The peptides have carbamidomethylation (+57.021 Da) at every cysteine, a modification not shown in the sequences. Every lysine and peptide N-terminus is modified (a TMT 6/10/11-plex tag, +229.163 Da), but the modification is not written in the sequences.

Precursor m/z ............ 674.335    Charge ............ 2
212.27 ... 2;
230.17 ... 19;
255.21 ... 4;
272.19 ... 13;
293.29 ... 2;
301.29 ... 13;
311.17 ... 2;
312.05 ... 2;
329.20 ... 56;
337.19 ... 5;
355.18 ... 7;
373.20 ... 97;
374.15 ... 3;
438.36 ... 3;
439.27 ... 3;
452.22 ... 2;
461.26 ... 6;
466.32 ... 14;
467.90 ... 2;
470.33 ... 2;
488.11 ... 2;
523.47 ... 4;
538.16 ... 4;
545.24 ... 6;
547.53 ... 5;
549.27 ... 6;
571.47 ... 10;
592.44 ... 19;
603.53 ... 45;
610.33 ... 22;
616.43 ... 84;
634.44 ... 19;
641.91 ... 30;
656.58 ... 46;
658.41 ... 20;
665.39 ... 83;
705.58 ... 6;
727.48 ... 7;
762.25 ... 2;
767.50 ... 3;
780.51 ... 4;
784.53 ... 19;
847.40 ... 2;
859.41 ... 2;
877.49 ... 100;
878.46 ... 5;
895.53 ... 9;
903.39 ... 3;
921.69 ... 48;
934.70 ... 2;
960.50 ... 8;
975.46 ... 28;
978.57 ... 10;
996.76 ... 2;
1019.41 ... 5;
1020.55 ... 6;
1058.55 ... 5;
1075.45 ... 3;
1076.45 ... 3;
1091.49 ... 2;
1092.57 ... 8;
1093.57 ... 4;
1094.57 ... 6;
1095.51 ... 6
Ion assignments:
y2-NH3 255.21
y2 272.19
a1 301.29
b1 329.20
y3-H2O 355.18
y3 373.20
y3+i 374.15
a2 438.36
b7-H3PO4(2+) 439.27
y9-H3PO4(2+) 461.26
b2 466.32
y4-H2O 470.33
b3 523.47
y5 545.24
b4-H3PO4 592.44
y6 658.41
precursor-H2O(2+) 665.39
b5-H3PO4 705.58
y7-H3PO4 727.48
y8-H3PO4 784.53
b7-H3PO4 877.49
b7-H3PO4+i 878.46
b7 975.46
b8-H3PO4 978.57
y9 1019.41
b8-H2O 1058.55
b9-H3PO4 1075.45
b8 1076.45
Interpretation: VHGS[Phospho]LGDTPR [99%]
Formula: C51[13C]4H92N16[15N]O20P
Theoretical neutral mass: 1346.6547 Da
Protein match: Histone-lysine N-methyltransferase EHMT2 (EHMT2, Q96KQ7)
Residues: 37-46
Observed mass: 1346.655 Da
Residues whose order the peaks leave open: G6-D7, P9-R10

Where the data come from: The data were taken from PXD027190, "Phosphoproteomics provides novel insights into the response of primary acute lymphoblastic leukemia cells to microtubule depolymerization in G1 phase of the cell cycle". The biological source of the sample is Homo sapiens. RIPA lysis, FASP trypsin/LysC digestion, TMT10-plex labelling, TiO2 and Fe-NTA phosphopeptide enrichment, basic pH RP fractionation into 18 super-fractions, nanoLC C18, Orbitrap Fusion Lumos SPS-MS3. Experimental condition: strain: ALL-5 primary acute lymphoblastic leukemia cells; material: cells (G1 phase, elutriated); health: acute lymphoblastic leukemia; medium: Iscove's Modified Dulbecco's Medium with supplements; extract: phosphopeptide enriched (TiO2 and Fe-NTA). Enzyme: trypsin. Run on Orbitrap Fusion Lumos. Low-resolution MS/MS; allow 0.5 m/z on fragment masses.